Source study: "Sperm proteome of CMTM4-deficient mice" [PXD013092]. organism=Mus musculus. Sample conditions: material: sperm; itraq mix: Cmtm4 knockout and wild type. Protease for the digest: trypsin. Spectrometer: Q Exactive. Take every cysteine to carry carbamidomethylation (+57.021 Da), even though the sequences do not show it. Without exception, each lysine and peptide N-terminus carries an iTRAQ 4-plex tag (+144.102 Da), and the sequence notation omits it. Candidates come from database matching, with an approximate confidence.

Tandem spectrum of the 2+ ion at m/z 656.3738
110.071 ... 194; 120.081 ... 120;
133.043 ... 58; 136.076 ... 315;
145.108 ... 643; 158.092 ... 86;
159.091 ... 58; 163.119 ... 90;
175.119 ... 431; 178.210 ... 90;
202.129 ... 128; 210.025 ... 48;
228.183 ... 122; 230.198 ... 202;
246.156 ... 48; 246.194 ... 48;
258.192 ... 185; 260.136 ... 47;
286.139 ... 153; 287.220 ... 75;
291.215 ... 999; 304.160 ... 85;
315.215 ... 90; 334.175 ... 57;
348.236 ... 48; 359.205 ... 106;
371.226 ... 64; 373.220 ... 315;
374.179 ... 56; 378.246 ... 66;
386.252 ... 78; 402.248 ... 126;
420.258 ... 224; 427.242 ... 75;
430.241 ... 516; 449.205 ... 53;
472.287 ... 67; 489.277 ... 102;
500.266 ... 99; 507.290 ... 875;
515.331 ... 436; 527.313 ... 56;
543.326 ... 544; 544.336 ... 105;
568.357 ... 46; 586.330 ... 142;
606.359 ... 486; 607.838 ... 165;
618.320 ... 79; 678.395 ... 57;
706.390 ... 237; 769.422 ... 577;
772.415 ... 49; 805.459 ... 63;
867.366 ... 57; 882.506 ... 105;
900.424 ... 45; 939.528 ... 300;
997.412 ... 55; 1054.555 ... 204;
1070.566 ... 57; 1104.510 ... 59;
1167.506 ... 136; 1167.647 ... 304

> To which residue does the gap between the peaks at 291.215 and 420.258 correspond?
Measured gap 129.043 versus residue mass 129.043: a match to glutamate (E).

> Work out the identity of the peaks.
291.215 y1 +K | 420.258 y2 +E | 507.290 y3 +S | 606.359 y4 +V | 769.422 y5 +Y | 882.506 y6 +I | 939.528 y7 +G | 1054.555 y8 +D | 258.192 b1 +L | 373.220 b2 +D | 430.241 b3 +G | 543.326 b4 +I | 706.390 b5 +Y | 805.459 b6 +V | 489.277 y3-H2O | 230.198 a1 | 402.248 a3 | 515.331 a4 | 678.395 a5 | 286.139 int DGI | 334.175 int GIY | 449.205 int DGIY | 136.076 immonium Y | 145.108 cleaved tag

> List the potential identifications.
LDGIYVSEK - secure